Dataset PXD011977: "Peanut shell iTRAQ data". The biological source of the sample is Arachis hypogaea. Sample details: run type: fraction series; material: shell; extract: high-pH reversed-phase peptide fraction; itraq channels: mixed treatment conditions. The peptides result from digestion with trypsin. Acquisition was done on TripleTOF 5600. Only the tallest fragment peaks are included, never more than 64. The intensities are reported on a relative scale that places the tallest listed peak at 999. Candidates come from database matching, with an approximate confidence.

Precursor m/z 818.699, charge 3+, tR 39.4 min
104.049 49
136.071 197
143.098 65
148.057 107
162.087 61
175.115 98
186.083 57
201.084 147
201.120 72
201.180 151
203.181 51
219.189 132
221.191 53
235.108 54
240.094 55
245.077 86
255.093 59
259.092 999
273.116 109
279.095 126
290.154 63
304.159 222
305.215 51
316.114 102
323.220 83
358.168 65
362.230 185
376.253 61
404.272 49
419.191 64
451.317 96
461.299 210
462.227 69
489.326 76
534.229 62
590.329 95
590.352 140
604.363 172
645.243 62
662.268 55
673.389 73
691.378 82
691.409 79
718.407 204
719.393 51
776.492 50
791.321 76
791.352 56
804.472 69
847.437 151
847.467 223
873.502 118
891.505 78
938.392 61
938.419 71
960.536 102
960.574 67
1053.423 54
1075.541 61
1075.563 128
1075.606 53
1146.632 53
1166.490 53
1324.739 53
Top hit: [+304.2054]-GVEQELDAEDEAEALSGQME (confidence 90%)
Modifications: an iTRAQ 8-plex tag on the N-terminus | Share of listed intensity explained: 17% | Bond coverage: 7 of 19 | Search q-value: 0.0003 | Residues whose order the peaks leave open: A8-E20
Ions assigned:
362.230  b1
461.299  b2
590.352  b3
718.407  b4
847.437  b5
960.536  b6
1075.563  b7
305.215  intact tag